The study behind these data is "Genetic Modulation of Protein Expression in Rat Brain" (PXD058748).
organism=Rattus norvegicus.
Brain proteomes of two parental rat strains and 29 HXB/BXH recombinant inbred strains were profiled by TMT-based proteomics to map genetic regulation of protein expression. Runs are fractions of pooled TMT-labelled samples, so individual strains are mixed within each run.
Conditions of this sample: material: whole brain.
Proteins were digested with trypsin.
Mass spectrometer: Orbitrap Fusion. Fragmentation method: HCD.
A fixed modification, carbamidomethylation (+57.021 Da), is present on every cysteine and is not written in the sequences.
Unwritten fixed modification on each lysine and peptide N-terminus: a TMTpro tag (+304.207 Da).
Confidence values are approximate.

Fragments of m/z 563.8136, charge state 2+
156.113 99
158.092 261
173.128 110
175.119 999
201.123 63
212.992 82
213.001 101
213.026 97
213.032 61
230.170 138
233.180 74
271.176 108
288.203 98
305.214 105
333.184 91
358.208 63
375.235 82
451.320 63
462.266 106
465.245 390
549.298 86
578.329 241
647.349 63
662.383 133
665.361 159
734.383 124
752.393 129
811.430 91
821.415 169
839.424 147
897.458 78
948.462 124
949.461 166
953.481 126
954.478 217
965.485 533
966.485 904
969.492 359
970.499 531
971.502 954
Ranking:
#1 CLSSSLR | 0.90
#2 CLSSSIR | 0.05
Molecular formula: C40[13C]7H84N12[15N]2O15S | Monoisotopic mass: 1125.6137 Da | Precursor mass error: -0.9 ppm | Matched intensity: 42% | Bonds covered: 6 of 6 | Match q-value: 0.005 | Precursor neutral mass: 1125.613 Da | Order taken from the database: none
Fragment ions, taking the likeliest candidate:
158.092 → y1-NH3
175.119 → y1
271.176 → y2-NH3
288.203 → y2
305.214 → cleaved tag
358.208 → y3-NH3
375.235 → y3
462.266 → y4
465.245 → b1
549.298 → y5
578.329 → b2
647.349 → b3-H2O
662.383 → y6
665.361 → b3
734.383 → b4-H2O
752.393 → b4
811.430 → a5
821.415 → b5-H2O
839.424 → b5